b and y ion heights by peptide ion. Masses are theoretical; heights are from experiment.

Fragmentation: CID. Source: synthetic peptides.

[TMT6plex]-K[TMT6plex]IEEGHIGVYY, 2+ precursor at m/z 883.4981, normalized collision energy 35
- productMz: 345.1445, i: 2, ion: y2
- productMz: 508.3130, i: 3, ion: b5 2+
- productMz: 576.8425, i: 59, ion: b6 2+
- productMz: 587.4281, i: 3, ion: b1
- productMz: 614.3184, i: 2, ion: y5
- productMz: 633.3845, i: 39, ion: b7 2+
- productMz: 661.8953, i: 72, ion: b8 2+
- productMz: 700.5121, i: 2, ion: b2
- productMz: 711.4294, i: 100, ion: b9 2+
- productMz: 751.3774, i: 2, ion: y6
- productMz: 792.9611, i: 54, ion: b10 2+
- productMz: 808.3988, i: 5, ion: y7
- productMz: 829.5547, i: 7, ion: b3
- productMz: 937.4414, i: 2, ion: y8
- productMz: 958.5974, i: 9, ion: b4
- productMz: 1015.6188, i: 5, ion: b5
- productMz: 1152.6777, i: 10, ion: b6
- productMz: 1179.5681, i: 2, ion: y10
- productMz: 1265.7618, i: 2, ion: b7

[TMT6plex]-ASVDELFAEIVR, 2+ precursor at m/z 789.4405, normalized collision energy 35
- productMz: 274.1874, i: 2, ion: y2
- productMz: 301.2073, i: 13, ion: b1
- productMz: 387.2714, i: 18, ion: y3
- productMz: 388.2393, i: 20, ion: b2
- productMz: 487.3078, i: 12, ion: b3
- productMz: 488.7767, i: 2, ion: y8 2+
- productMz: 516.3140, i: 5, ion: y4
- productMz: 587.3511, i: 11, ion: y5
- productMz: 602.3347, i: 100, ion: b4
- productMz: 731.3773, i: 38, ion: b5
- productMz: 734.4196, i: 17, ion: y6
- productMz: 844.4614, i: 48, ion: b6
- productMz: 847.5036, i: 28, ion: y7
- productMz: 976.5462, i: 88, ion: y8
- productMz: 991.5298, i: 25, ion: b7
- productMz: 1062.5669, i: 15, ion: b8
- productMz: 1091.5731, i: 25, ion: y9
- productMz: 1190.6416, i: 15, ion: y10
- productMz: 1191.6095, i: 43, ion: b9
- productMz: 1277.6736, i: 31, ion: y11
- productMz: 1304.6936, i: 15, ion: b10
- productMz: 1403.7620, i: 18, ion: b11

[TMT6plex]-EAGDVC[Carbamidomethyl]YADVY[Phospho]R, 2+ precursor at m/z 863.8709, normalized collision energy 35
- productMz: 359.2128, i: 17, ion: b1
- productMz: 418.1486, i: 8, ion: y2
- productMz: 430.2499, i: 10, ion: b2
- productMz: 487.2714, i: 6, ion: b3
- productMz: 517.2170, i: 56, ion: y3
- productMz: 602.2983, i: 100, ion: b4
- productMz: 632.2440, i: 11, ion: y4
- productMz: 684.7681, i: 1, ion: y11 2+
- productMz: 701.3668, i: 26, ion: b5
- productMz: 703.2811, i: 11, ion: y5
- productMz: 1024.4607, i: 12, ion: b7
- productMz: 1026.3750, i: 10, ion: y7
- productMz: 1095.4978, i: 16, ion: b8
- productMz: 1125.4435, i: 76, ion: y8
- productMz: 1210.5248, i: 73, ion: b9
- productMz: 1240.4705, i: 4, ion: y9
- productMz: 1297.4918, i: 13, ion: y10
- productMz: 1309.5931, i: 15, ion: b10
- productMz: 1368.5291, i: 19, ion: y11
- productMz: 1552.6228, i: 6, ion: b11

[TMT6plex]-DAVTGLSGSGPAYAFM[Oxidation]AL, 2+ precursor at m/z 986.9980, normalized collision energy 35
- productMz: 345.1971, i: 34, ion: b1
- productMz: 350.1744, i: 5, ion: y3
- productMz: 416.2343, i: 16, ion: b2
- productMz: 497.2428, i: 13, ion: y4
- productMz: 515.3027, i: 39, ion: b3
- productMz: 568.2800, i: 15, ion: y5
- productMz: 616.3503, i: 24, ion: b4
- productMz: 673.3718, i: 18, ion: b5
- productMz: 731.3433, i: 24, ion: y6
- productMz: 786.4559, i: 100, ion: b6
- productMz: 802.3804, i: 10, ion: y7
- productMz: 873.4879, i: 77, ion: b7
- productMz: 899.4332, i: 42, ion: y8
- productMz: 930.5094, i: 66, ion: b8
- productMz: 956.4546, i: 61, ion: y9
- productMz: 1017.5414, i: 45, ion: b9
- productMz: 1043.4867, i: 11, ion: y10
- productMz: 1074.5629, i: 23, ion: b10
- productMz: 1100.5081, i: 50, ion: y11
- productMz: 1171.6156, i: 10, ion: b11
- productMz: 1187.5402, i: 66, ion: y12
- productMz: 1242.6527, i: 31, ion: b12
- productMz: 1300.6241, i: 10, ion: y13
- productMz: 1357.6456, i: 16, ion: y14
- productMz: 1405.7161, i: 37, ion: b13
- productMz: 1458.6934, i: 32, ion: y15
- productMz: 1476.7532, i: 26, ion: b14
- productMz: 1557.7617, i: 3, ion: y16
- productMz: 1623.8217, i: 13, ion: b15
- productMz: 1628.7988, i: 11, ion: y17

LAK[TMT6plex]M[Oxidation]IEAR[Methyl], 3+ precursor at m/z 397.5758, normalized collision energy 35
- productMz: 185.1284, i: 10, ion: b2
- productMz: 189.1346, i: 7, ion: y1
- productMz: 251.6528, i: 2, ion: y4 2+
- productMz: 260.1717, i: 14, ion: y2
- productMz: 271.6968, i: 15, ion: b3 2+
- productMz: 325.1705, i: 17, ion: y5 2+
- productMz: 345.2145, i: 27, ion: b4 2+
- productMz: 389.2143, i: 69, ion: y3
- productMz: 466.2778, i: 6, ion: b6 2+
- productMz: 501.7964, i: 7, ion: b7 2+
- productMz: 502.2984, i: 26, ion: y4
- productMz: 503.7995, i: 100, ion: y6 2+
- productMz: 539.3181, i: 23, ion: y7 2+
- productMz: 542.3864, i: 15, ion: b3
- productMz: 649.3338, i: 8, ion: y5
- productMz: 689.4218, i: 2, ion: b4

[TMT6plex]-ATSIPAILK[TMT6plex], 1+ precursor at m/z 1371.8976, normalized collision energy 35
- productMz: 402.2550, i: 1, ion: b2
- productMz: 489.2870, i: 19, ion: b3
- productMz: 602.3711, i: 32, ion: b4
- productMz: 673.4810, i: 1, ion: y4
- productMz: 699.4238, i: 2, ion: b5
- productMz: 770.4610, i: 100, ion: b6
- productMz: 883.5450, i: 31, ion: b7
- productMz: 970.6498, i: 7, ion: y7
- productMz: 996.6291, i: 25, ion: b8
- productMz: 1071.6975, i: 12, ion: y8

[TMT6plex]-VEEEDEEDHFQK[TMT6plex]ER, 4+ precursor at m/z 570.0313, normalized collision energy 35
- productMz: 175.1190, i: 8, ion: y1
- productMz: 304.1616, i: 1, ion: y2
- productMz: 329.2386, i: 12, ion: b1
- productMz: 331.2133, i: 4, ion: y3 2+
- productMz: 395.2426, i: 19, ion: y4 2+
- productMz: 396.8823, i: 23, ion: y7 3+
- productMz: 439.8965, i: 10, ion: y8 3+
- productMz: 458.2812, i: 32, ion: b2
- productMz: 468.7769, i: 43, ion: y5 2+
- productMz: 482.9107, i: 68, ion: y9 3+
- productMz: 521.2530, i: 61, ion: y10 3+
- productMz: 537.3063, i: 81, ion: y6 2+
- productMz: 564.2672, i: 1, ion: y11 3+
- productMz: 587.3238, i: 43, ion: b3
- productMz: 594.8198, i: 71, ion: y7 2+
- productMz: 607.2814, i: 4, ion: y12 3+
- productMz: 650.2956, i: 13, ion: y13 3+
- productMz: 658.6546, i: 4, ion: b12 3+
- productMz: 659.3411, i: 74, ion: y8 2+
- productMz: 671.2858, i: 13, ion: b9 2+
- productMz: 701.6688, i: 100, ion: b13 3+
- productMz: 716.3664, i: 42, ion: b4
- productMz: 723.8624, i: 43, ion: y9 2+
- productMz: 744.8201, i: 3, ion: b10 2+
- productMz: 781.3759, i: 30, ion: y10 2+
- productMz: 808.8493, i: 3, ion: b11 2+
- productMz: 831.3934, i: 68, ion: b5
- productMz: 845.8972, i: 3, ion: y11 2+
- productMz: 960.4359, i: 16, ion: b6
- productMz: 974.9398, i: 3, ion: y13 2+
- productMz: 1089.4785, i: 5, ion: b7
- productMz: 1204.5055, i: 10, ion: b8

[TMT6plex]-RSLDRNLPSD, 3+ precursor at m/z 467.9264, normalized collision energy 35
- productMz: 193.6393, i: 4, ion: b1 2+
- productMz: 221.0768, i: 5, ion: y2
- productMz: 237.1553, i: 4, ion: b2 2+
- productMz: 293.6974, i: 1, ion: b3 2+
- productMz: 318.1296, i: 17, ion: y3
- productMz: 351.2108, i: 28, ion: b4 2+
- productMz: 386.2713, i: 4, ion: b1
- productMz: 408.6960, i: 7, ion: y7 2+
- productMz: 429.2614, i: 100, ion: b5 2+
- productMz: 431.2137, i: 5, ion: y4
- productMz: 486.2828, i: 14, ion: b6 2+
- productMz: 508.7540, i: 2, ion: y9 2+
- productMz: 542.8249, i: 13, ion: b7 2+
- productMz: 545.2566, i: 3, ion: y5
- productMz: 586.3874, i: 3, ion: b3
- productMz: 591.3513, i: 2, ion: b8 2+
- productMz: 634.8672, i: 7, ion: b9 2+
- productMz: 701.3577, i: 16, ion: y6
- productMz: 816.3846, i: 1, ion: y7
- productMz: 929.4687, i: 2, ion: y8

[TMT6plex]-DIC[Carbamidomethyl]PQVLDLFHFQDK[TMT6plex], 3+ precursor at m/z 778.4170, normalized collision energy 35
- productMz: 345.1971, i: 17, ion: b1
- productMz: 376.2757, i: 54, ion: y1
- productMz: 383.7185, i: 2, ion: y4 2+
- productMz: 452.2479, i: 32, ion: y5 2+
- productMz: 458.2812, i: 19, ion: b2
- productMz: 491.3027, i: 24, ion: y2
- productMz: 525.7822, i: 11, ion: y6 2+
- productMz: 582.3242, i: 30, ion: y7 2+
- productMz: 618.3119, i: 54, ion: b3
- productMz: 619.3613, i: 70, ion: y3
- productMz: 639.8376, i: 6, ion: y8 2+
- productMz: 696.3797, i: 5, ion: y9 2+
- productMz: 715.3646, i: 5, ion: b4
- productMz: 745.9139, i: 10, ion: y10 2+
- productMz: 766.4297, i: 100, ion: y4
- productMz: 784.4106, i: 18, ion: b11 2+
- productMz: 809.9432, i: 2, ion: y11 2+
- productMz: 843.4232, i: 28, ion: b5
- productMz: 857.9448, i: 40, ion: b12 2+
- productMz: 903.4886, i: 57, ion: y5
- productMz: 921.9741, i: 18, ion: b13 2+
- productMz: 938.4849, i: 12, ion: y13 2+
- productMz: 942.4916, i: 17, ion: b6
- productMz: 979.4876, i: 62, ion: b14 2+
- productMz: 995.0269, i: 9, ion: y14 2+
- productMz: 1050.5570, i: 21, ion: y6
- productMz: 1055.5757, i: 9, ion: b7
- productMz: 1163.6411, i: 4, ion: y7
- productMz: 1170.6027, i: 41, ion: b8
- productMz: 1278.6680, i: 7, ion: y8
- productMz: 1283.6866, i: 23, ion: b9
- productMz: 1391.7521, i: 4, ion: y9
- productMz: 1430.7551, i: 38, ion: b10
- productMz: 1567.8140, i: 2, ion: b11
- productMz: 1715.9318, i: 1, ion: y12

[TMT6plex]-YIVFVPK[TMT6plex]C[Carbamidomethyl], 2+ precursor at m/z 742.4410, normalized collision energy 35
- productMz: 393.2336, i: 29, ion: b1
- productMz: 489.7858, i: 3, ion: y6 2+
- productMz: 506.3176, i: 40, ion: b2
- productMz: 536.3064, i: 4, ion: y2
- productMz: 546.3279, i: 3, ion: y7 2+
- productMz: 605.3860, i: 43, ion: b3
- productMz: 633.3591, i: 100, ion: y3
- productMz: 653.4204, i: 50, ion: b7 2+
- productMz: 732.4276, i: 35, ion: y4
- productMz: 752.4544, i: 39, ion: b4
- productMz: 851.5228, i: 53, ion: b5
- productMz: 879.4960, i: 35, ion: y5
- productMz: 948.5756, i: 1, ion: b6
- productMz: 978.5644, i: 31, ion: y6
- productMz: 1091.6484, i: 17, ion: y7

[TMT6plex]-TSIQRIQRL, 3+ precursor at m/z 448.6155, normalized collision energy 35
- productMz: 132.1019, i: 1, ion: y1
- productMz: 208.6344, i: 2, ion: y3 2+
- productMz: 265.1765, i: 4, ion: y4 2+
- productMz: 288.2030, i: 7, ion: y2
- productMz: 331.2179, i: 6, ion: b1
- productMz: 343.2270, i: 5, ion: y5 2+
- productMz: 407.2563, i: 4, ion: y6 2+
- productMz: 408.2505, i: 76, ion: b5 2+
- productMz: 416.2616, i: 44, ion: y3
- productMz: 418.2499, i: 61, ion: b2
- productMz: 463.7983, i: 5, ion: y7 2+
- productMz: 464.7925, i: 19, ion: b6 2+
- productMz: 507.3144, i: 8, ion: y8 2+
- productMz: 528.8218, i: 51, ion: b7 2+
- productMz: 529.3456, i: 100, ion: y4
- productMz: 531.3340, i: 62, ion: b3
- productMz: 659.3926, i: 13, ion: b4